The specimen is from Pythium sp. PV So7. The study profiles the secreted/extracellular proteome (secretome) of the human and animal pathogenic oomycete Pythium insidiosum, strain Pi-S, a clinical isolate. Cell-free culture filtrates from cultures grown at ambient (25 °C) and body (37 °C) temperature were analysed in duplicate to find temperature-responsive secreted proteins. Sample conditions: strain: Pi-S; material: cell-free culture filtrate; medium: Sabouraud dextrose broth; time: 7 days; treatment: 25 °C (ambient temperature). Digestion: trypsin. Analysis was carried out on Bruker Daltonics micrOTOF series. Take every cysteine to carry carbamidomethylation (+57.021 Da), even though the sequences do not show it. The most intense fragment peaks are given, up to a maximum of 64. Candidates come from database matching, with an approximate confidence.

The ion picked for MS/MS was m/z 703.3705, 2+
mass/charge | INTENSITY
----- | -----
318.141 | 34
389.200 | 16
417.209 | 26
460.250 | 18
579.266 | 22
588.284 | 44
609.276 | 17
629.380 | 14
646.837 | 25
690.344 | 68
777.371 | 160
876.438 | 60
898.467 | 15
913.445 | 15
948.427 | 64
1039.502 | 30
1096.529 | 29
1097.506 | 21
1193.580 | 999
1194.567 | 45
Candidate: IVPGYVSTEVDAR (confident, 99%)
Calculated monoisotopic mass: 1404.7249 Da
Precursor error: +1.1 ppm
Intensity explained: 83%
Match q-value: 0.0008
Ion assignments:
y4 460.250
y6 690.344
y7 777.371
y8 876.438
y9 1039.502
y10 1096.529
y11 1193.580
y12(2+) 646.837
y11-H2O(2+) 588.284